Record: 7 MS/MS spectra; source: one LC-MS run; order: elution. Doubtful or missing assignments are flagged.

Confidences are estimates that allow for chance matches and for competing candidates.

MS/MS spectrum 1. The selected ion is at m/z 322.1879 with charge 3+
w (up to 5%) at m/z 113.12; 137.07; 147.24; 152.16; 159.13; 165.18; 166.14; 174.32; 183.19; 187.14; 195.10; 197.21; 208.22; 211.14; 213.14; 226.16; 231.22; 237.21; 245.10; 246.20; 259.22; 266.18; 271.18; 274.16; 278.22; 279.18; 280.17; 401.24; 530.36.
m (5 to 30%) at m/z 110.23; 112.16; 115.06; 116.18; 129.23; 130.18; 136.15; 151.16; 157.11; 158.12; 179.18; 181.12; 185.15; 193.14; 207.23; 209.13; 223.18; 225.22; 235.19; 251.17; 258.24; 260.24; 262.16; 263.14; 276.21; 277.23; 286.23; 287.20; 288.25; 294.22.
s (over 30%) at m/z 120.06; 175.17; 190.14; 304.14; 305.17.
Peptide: not identified
Observed mass: 963.542 Da

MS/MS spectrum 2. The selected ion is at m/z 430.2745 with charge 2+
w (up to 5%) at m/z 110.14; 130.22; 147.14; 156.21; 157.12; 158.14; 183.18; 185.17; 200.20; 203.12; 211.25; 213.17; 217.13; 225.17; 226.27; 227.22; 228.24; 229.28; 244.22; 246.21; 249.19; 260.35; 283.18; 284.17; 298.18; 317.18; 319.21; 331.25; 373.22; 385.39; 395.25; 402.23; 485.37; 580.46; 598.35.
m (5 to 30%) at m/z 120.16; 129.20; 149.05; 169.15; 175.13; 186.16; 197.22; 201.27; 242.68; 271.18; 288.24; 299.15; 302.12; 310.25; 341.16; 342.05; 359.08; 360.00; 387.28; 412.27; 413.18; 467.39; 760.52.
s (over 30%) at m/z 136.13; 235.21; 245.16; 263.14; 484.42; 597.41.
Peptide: VYLPVIR
Chance of being right: 0.98
Next best: none
Elemental formula: C42H70N10O9 | Mass error: +2.0 ppm | Observed mass: 858.534 Da
Peaks accounted for:
imm(Y) 136.13
y1-H2O 157.12
y1 175.13
a2 235.21
y4++ 242.68
b2-H2O 245.16
b2 263.14
y2-NH3 271.18
y2 288.24
y3 387.28
y4-NH3 467.39
y4 484.42
y4 isotope 485.37
y5-NH3 580.46
y5 597.41
y5 isotope 598.35
y6 760.52

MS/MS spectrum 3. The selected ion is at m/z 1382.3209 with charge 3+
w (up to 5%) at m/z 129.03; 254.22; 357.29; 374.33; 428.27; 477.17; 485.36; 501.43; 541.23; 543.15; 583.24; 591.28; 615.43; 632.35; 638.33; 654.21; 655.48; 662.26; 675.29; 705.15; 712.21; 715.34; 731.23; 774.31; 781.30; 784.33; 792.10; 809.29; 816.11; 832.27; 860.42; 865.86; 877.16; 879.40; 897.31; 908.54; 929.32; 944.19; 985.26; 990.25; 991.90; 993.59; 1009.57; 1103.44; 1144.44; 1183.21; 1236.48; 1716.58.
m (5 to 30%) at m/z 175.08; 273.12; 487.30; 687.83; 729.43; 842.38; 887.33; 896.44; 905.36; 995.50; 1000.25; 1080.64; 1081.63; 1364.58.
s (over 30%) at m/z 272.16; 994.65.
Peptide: unassigned
Observed mass: 4143.941 Da

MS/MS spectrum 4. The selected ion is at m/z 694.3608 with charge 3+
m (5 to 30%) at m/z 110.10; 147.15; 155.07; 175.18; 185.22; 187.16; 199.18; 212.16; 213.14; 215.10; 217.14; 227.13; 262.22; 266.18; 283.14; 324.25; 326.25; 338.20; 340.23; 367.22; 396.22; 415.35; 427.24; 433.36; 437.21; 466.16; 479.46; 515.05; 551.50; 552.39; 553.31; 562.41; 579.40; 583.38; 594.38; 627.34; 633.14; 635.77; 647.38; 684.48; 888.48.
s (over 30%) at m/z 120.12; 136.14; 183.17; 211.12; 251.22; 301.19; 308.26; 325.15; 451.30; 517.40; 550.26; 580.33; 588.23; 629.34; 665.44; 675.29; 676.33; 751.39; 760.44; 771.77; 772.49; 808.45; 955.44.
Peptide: VSNSLVKTIEYNGNAGGVMK
Chance of being right: 0.25
Next best: none
Observed mass: 2080.061 Da
Peaks accounted for:
imm(Y) 136.14
y1 147.15
b2 187.16
b3-H2O 283.14
b3 301.19
y8++ 367.22
b8++ 415.35
y6 562.41
b6-NH3 583.38
b12++ 675.29
b14++ 760.44

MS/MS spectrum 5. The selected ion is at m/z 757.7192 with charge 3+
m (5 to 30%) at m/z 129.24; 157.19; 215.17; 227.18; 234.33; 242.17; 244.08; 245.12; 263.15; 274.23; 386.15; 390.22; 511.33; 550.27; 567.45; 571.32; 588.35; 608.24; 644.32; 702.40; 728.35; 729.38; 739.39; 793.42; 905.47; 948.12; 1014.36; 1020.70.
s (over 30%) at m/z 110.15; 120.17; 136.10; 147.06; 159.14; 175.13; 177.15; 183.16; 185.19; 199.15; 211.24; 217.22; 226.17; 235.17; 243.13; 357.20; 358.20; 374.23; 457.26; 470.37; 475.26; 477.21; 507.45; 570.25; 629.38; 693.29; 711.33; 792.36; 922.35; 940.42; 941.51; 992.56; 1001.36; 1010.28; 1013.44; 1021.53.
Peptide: no peptide assigned
Observed mass: 2270.136 Da

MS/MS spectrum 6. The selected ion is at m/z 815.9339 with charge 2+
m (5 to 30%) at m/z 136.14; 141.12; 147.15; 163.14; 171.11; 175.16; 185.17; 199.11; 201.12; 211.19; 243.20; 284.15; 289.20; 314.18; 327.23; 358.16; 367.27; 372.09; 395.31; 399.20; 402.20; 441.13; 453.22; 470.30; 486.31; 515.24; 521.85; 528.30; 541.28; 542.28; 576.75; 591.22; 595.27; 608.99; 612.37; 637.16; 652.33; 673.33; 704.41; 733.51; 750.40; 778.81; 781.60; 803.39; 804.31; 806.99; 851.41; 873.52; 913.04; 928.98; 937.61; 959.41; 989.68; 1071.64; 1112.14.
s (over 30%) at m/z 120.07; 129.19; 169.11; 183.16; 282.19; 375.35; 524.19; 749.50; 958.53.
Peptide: no peptide assigned
Observed mass: 1629.853 Da

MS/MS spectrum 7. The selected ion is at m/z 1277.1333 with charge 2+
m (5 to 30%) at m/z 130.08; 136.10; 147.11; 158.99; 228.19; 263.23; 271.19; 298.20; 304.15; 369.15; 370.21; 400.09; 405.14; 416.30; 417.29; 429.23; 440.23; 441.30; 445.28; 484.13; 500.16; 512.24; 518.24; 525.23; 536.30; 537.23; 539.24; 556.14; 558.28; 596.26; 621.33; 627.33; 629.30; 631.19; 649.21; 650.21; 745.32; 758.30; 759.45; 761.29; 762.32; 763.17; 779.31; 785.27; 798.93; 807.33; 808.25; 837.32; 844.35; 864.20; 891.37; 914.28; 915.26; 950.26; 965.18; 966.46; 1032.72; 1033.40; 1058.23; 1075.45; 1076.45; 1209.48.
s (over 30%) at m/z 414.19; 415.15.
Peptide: none found
Observed mass: 2552.252 Da

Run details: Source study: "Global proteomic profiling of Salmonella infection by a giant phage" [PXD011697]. Sample species: Salmonella phage SPN3US. Sample details: material: cells; medium: M9CA medium with glucose. For digestion, trypsin was used. The mass spectrometer was Orbitrap Fusion Lumos. The fragment scans are low resolution (about ±0.5 m/z).